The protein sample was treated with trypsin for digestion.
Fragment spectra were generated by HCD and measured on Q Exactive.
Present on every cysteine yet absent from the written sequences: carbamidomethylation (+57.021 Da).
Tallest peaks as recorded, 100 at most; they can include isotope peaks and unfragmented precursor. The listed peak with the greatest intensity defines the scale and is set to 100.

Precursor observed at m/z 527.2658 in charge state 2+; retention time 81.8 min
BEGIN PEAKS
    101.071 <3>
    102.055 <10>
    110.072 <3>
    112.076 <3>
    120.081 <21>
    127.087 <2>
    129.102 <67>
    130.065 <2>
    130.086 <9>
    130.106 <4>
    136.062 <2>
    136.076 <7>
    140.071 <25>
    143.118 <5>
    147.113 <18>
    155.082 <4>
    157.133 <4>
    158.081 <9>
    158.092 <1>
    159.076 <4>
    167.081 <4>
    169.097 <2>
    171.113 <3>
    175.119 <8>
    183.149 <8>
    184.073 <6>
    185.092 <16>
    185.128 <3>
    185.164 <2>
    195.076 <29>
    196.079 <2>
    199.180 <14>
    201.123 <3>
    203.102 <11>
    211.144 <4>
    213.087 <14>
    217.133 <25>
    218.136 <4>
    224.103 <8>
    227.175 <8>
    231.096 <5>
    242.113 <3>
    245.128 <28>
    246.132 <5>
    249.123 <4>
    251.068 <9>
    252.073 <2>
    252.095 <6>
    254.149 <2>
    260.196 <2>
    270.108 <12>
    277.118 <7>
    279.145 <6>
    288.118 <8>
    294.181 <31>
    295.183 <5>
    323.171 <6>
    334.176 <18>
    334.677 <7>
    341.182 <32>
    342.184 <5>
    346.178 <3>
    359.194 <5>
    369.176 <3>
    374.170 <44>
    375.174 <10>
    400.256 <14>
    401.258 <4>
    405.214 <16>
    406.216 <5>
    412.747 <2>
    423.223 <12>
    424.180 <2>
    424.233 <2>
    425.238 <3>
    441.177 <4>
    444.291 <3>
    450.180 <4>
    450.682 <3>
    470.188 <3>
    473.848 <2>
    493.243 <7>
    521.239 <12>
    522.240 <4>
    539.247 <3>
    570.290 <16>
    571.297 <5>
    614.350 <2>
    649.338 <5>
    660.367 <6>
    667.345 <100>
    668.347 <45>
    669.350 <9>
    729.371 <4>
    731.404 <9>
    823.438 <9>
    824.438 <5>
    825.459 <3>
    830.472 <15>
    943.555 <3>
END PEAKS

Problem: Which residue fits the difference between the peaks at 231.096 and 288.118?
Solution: Measured gap 57.022 versus residue mass 57.021: a match to glycine (G).

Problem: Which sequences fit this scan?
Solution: ETGVPFEFK
Estimated confidence: high

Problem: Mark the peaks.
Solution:
  102.055 a1
  120.081 immonium F
  129.102 y1-H2O
  130.086 y1-NH3
  130.106 y1-H2O isotope
  147.113 y1
  203.102 a2
  213.087 b2-H2O
  231.096 b2
  254.149 internal GVP
  270.108 b3-H2O
  288.118 b3
  294.181 y2
  295.183 y2 isotope
  334.176 y5++
  334.677 y5++ isotope
  369.176 b4-H2O
  374.170 internal PFE
  375.174 internal PFE isotope
  405.214 y3-H2O
  406.216 y3-H2O isotope
  423.223 y3
  521.239 internal PFEF
  522.240 internal PFEF isotope
  570.290 y4
  571.297 y4 isotope
  649.338 y5-H2O
  667.345 y5
  668.347 y5 isotope
  669.350 y5 2nd isotope
  823.438 y7
  824.438 y7 isotope

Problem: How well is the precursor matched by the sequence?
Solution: Calculated m/z 527.2662 implies an error of -0.8 ppm.

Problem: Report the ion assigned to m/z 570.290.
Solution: You are looking at y4 at m/z 570.290, which corresponds to the last 4 residues (FEFK), charge 1+.

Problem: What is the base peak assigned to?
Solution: The signal at m/z 667.345 corresponds to y5, namely the last 5 residues (PFEFK), charge 1+.

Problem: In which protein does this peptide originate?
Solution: Glutathione S-transferase (D9Q98_006991, A0A9D4TJ90), residues 58 to 66.